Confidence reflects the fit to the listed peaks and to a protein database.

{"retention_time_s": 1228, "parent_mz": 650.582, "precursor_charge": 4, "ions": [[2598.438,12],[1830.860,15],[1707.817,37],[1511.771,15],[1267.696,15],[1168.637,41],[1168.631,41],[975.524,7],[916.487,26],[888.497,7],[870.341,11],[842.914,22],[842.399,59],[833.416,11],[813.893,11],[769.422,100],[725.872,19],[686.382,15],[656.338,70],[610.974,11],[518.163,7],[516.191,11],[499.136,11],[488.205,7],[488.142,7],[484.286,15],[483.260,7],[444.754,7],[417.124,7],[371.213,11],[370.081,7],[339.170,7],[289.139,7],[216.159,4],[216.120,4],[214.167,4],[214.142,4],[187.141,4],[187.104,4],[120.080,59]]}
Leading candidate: LRDVGDLFGDDEVPEQKPSNVAAK
P(correct): 90%
Other contenders: none
Mods: none | Molecular formula: C112H179N31O40 | Neutral mass: 2598.299 Da
Peak annotations:
769.42 → b7
656.34 → b6
120.08 → immonium F
842.40 → y16^2
1168.63 → y11
916.49 → b8
484.29 → b4
686.38 → y7
1267.70 → y12
1511.77 → y14
1830.86 → y17
813.89 → y15^2
610.97 → y17^3
833.42 → y16-H2O^2
417.12 → GDDE internal
888.50 → a8

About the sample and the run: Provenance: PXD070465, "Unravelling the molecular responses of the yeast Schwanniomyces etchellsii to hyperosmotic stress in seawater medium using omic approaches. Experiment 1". Cells lysed, protein cleaned on 1D SDS-PAGE gel, trypsin digestion; nanoLC C18, 45 min gradient, TripleTOF 6600plus in SWATH mode, spectral library from gel slices. The digestion used trypsin. Analysis was carried out on TripleTOF 6600+.